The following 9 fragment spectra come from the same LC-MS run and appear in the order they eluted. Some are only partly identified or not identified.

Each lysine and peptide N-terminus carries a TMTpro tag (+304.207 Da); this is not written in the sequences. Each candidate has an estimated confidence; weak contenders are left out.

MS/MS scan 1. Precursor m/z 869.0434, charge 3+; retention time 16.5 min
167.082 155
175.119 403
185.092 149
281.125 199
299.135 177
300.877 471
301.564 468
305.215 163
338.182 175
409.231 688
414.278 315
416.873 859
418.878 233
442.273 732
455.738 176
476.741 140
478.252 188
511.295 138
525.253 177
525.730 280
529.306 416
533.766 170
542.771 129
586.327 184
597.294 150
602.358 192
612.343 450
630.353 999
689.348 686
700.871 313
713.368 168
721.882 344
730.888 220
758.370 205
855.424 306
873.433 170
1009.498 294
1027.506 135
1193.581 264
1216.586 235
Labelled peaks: 175.119: y1; 409.231: y3; 442.273: b1; 529.306: b2; 630.353: b3; 478.252: y4-H3PO4; 689.348: y6-H3PO4; 873.433: y8-H3PO4; 525.730: y9-H2O^2; 1027.506: y10-H3PO4; 511.295: b2-H2O; 612.343: b3-H2O; 455.738: b6-H3PO4^2; 542.771: b8-H3PO4^2; 414.278: a1; 602.358: a3; 167.082: internal PS-H2O; 185.092: internal PS; 281.125: internal SNP-H2O; 299.135: internal SNP; 305.215: intact tag
Candidate peptides: {"HSTPS(+79.97)NSSNPSGPPSPNS(+79.97)PHR": "tentative", "HSTPSNSSNPS(+79.97)GPPSPNS(+79.97)PHR": "speculative", "HSTPSNSS(+79.97)NPSGPPSPNS(+79.97)PHR": "speculative", "HSTPSNS(+79.97)SNPSGPPSPNS(+79.97)PHR": "speculative"}
Species: Mus musculus; Observed mass: 2604.108 Da

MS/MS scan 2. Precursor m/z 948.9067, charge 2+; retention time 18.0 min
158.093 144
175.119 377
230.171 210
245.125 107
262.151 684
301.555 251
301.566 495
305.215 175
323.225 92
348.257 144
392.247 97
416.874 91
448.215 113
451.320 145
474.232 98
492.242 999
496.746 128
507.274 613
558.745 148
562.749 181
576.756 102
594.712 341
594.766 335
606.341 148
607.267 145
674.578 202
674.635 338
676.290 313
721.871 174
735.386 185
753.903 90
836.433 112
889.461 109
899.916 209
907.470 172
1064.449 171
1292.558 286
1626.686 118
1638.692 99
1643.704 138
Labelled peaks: 175.119: y1; 262.151: y2; 492.242: y4; 607.267: y5; 392.247: b1; 507.274: b2; 606.341: b3; 735.386: b4; 836.433: b5; 907.470: b6; 158.093: y1-NH3; 245.125: y2-NH3; 474.232: y4-H2O; 676.290: y6-H3PO4; 1064.449: y10-H3PO4; 1292.558: y12-H3PO4; 889.461: b6-H2O; 899.916: prec-H3PO4^2; 305.215: intact tag
Candidate peptides: {"SDVETATDS(+79.97)DTESR": "firm"}
Calculated mass: 1895.7958 Da; Species: Mus musculus; Observed mass: 1895.799 Da

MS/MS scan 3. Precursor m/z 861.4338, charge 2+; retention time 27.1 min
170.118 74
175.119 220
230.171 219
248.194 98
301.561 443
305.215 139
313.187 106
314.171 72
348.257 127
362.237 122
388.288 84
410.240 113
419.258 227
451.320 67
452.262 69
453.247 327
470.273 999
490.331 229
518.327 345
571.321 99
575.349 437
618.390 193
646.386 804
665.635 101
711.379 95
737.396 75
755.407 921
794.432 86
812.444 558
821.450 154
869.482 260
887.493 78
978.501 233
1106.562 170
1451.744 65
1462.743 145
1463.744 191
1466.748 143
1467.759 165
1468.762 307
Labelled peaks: 175.119: y1; 470.273: y4; 571.321: y5; 755.407: y7; 362.237: b1; 419.258: b2; 518.327: b3; 575.349: b4; 646.386: b5; 452.262: y4-H2O; 453.247: y4-NH3; 737.396: y7-H2O; 978.501: y10-H3PO4; 1106.562: y12-H3PO4; 869.482: b8-H3PO4; 490.331: a3; 618.390: a5; 812.444: prec-H3PO4^2; 305.215: intact tag
Candidate peptides: {"GGVGAPGS(+79.97)PSTPPTR": "good", "GGVGAPGSPS(+79.97)TPPTR": "speculative"}
Calculated mass: 1720.8470 Da; Species: Mus musculus; Observed mass: 1720.853 Da

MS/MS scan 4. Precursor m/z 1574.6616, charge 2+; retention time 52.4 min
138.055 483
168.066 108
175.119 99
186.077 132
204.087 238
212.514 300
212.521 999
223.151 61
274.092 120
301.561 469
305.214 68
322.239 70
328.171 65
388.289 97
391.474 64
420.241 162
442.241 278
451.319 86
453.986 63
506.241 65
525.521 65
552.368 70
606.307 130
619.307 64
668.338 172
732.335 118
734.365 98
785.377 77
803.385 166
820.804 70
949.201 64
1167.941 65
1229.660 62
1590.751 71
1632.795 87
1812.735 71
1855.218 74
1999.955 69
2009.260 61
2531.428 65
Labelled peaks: 175.119: y1; 506.241: y4; 732.335: y6; 420.241: b1; 606.307: b3; 734.365: b4; 442.241: y4-CH4SO; 668.338: y6-CH4SO; 1632.795: y16-CH4SO; 803.385: b5-H3PO4; 305.214: intact tag
Candidate peptides: {"DGEQS(+79.97)PSEAS(+79.97)PSAQAGPENIPEPM(+15.99)SR": "tentative", "DGEQS(+79.97)PSEASPS(+79.97)AQAGPENIPEPM(+15.99)SR": "speculative", "DGEQS(+79.97)PS(+79.97)EASPSAQAGPENIPEPM(+15.99)SR": "speculative"}
Species: Mus musculus; Observed mass: 3147.309 Da

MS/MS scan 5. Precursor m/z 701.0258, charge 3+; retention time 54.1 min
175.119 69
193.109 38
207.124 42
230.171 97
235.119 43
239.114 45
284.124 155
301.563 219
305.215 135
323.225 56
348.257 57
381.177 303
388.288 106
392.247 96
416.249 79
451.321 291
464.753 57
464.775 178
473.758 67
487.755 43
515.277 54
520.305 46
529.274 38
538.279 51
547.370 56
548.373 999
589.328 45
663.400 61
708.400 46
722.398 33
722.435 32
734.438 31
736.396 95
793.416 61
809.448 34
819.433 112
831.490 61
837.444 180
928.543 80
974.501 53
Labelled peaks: 451.321: y1; 548.373: y2; 663.400: y3; 734.438: y4; 831.490: y5; 416.249: y5^2; 928.543: y6; 464.775: y6^2; 392.247: b1; 520.305: b2; 589.328: b3-H3PO4; 736.396: b4-H3PO4; 837.444: b5-H3PO4; 974.501: b6-H3PO4; 487.755: b6-H3PO4^2; 538.279: b7-H3PO4^2; 239.114: internal TH; 284.124: internal PAD; 381.177: internal PPAD; 305.215: intact tag
Candidate peptides: {"SQS(+79.97)FTHTPPADPK": "good", "SQSFT(+79.97)HTPPADPK": "speculative"}
Calculated mass: 2100.0538 Da; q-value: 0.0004; Species: Mus musculus; Observed mass: 2100.056 Da

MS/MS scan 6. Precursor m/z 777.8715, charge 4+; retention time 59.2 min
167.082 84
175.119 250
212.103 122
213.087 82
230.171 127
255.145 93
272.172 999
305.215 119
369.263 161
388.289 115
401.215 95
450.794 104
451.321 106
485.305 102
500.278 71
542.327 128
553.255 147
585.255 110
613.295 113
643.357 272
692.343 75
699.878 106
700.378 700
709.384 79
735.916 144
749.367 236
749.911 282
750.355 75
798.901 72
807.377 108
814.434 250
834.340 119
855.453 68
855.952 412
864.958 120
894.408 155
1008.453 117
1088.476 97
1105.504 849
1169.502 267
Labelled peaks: 175.119: y1; 272.172: y2; 401.215: y3; 1169.502: y10; 585.255: y10^2; 369.263: b1^2; 450.794: b2^2; 692.343: b6^2; 749.367: b7^2; 798.901: b8^2; 255.145: y2-NH3; 613.295: y5-CH4SO; 750.355: y6-CH4SO; 807.377: y7-CH4SO; 894.408: y8-CH4SO; 1008.453: y9-CH4SO; 1105.504: y10-CH4SO; 553.255: y10-CH4SO^2; 485.305: b3-H3PO4^2; 542.327: b4-H3PO4^2; 643.357: b6-H3PO4^2; 700.378: b7-H3PO4^2; 749.911: b8-H3PO4^2; 814.434: b9-H3PO4^2; 864.958: b10-H3PO4^2; 212.103: internal PN; 305.215: intact tag
Candidate peptides: {"KYS(+79.97)NSDNVETIPNSGHM(+15.99)EEPR": "firm"}
Calculated mass: 3107.4516 Da; Species: Mus musculus; Observed mass: 3107.457 Da

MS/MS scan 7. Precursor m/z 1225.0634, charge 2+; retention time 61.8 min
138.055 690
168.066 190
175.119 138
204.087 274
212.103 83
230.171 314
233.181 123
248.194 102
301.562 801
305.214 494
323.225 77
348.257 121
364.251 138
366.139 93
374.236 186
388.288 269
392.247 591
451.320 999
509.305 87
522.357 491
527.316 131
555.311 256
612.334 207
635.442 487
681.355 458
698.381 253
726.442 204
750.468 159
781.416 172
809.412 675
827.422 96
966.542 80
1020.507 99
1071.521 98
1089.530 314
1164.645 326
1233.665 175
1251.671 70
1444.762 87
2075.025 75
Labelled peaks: 451.320: y1; 522.357: y2; 635.442: y3; 750.468: y4; 966.542: y6; 1164.645: y8; 392.247: b1; 555.311: b2; 612.334: b3; 1233.665: y9-H3PO4; 1444.762: y11-H3PO4; 681.355: b4-H3PO4; 809.412: b5-H3PO4; 1020.507: b7-H3PO4; 364.251: a1; 527.316: a2; 212.103: internal PN; 305.214: intact tag
Candidate peptides: {"SYGS(+79.97)QPNS(+79.97)PTSEDLAK": "firm"}
Calculated mass: 2448.1108 Da; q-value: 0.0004; Species: Mus musculus; Observed mass: 2448.112 Da

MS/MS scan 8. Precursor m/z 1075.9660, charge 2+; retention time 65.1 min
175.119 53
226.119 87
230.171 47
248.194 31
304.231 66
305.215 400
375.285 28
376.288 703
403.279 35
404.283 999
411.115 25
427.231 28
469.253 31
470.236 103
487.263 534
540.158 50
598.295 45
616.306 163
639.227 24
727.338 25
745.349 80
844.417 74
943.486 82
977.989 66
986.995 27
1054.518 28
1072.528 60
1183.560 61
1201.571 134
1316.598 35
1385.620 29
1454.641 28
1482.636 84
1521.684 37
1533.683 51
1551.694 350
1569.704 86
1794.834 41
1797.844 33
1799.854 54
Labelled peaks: 175.119: y1; 487.263: y4; 616.306: y5; 745.349: y6; 844.417: y7; 943.486: y8; 1072.528: y9; 1201.571: y10; 1316.598: y11; 404.283: b1; 469.253: y4-H2O; 470.236: y4-NH3; 598.295: y5-H2O; 727.338: y6-H2O; 1054.518: y9-H2O; 1183.560: y10-H2O; 1385.620: y12-H3PO4; 376.288: a1; 226.119: internal PQ; 305.215: intact tag
Candidate peptides: {"VPS(+79.97)S(+79.97)DEEVVEEPQSR": "firm"}
Calculated mass: 2149.9142 Da; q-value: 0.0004; Species: Mus musculus; Observed mass: 2149.917 Da

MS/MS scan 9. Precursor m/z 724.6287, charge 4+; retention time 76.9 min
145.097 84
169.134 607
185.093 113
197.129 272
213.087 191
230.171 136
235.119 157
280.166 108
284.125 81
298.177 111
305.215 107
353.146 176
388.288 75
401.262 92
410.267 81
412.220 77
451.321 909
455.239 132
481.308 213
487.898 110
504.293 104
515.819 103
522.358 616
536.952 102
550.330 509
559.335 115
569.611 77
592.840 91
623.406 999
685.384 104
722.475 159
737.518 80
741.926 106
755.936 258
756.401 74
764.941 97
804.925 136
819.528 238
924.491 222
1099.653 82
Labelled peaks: 451.321: y1; 522.358: y2; 623.406: y3; 722.475: y4; 819.528: y5; 410.267: y5^2; 737.518: b1; 481.308: b3^2; 401.262: y5-H2O^2; 515.819: b4-H3PO4^2; 559.335: b5-H3PO4^2; 764.941: b9-H3PO4^2; 804.925: b9-H2O^2; 169.134: internal PV-CO; 185.093: internal SP; 197.129: internal PV; 213.087: internal PD; 280.166: internal PSL-H2O; 284.125: internal PDA; 298.177: internal PSL; 412.220: internal PSLN; 305.215: intact tag
Candidate peptides: {"KSHS(+79.97)SPSLNPDAS(+79.97)PVTAK": "speculative", "KSHS(+79.97)SPS(+79.97)LNPDASPVTAK": "speculative", "KSHSS(+79.97)PSLNPDAS(+79.97)PVTAK": "speculative", "KSHSS(+79.97)PS(+79.97)LNPDASPVTAK": "speculative"}
Species: Mus musculus; Observed mass: 2894.486 Da

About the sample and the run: Taxon: Mus musculus. Recorded for this sample: material: brain. Protease: trypsin. Fragmentation was carried out by HCD, with Q Exactive HF as the instrument.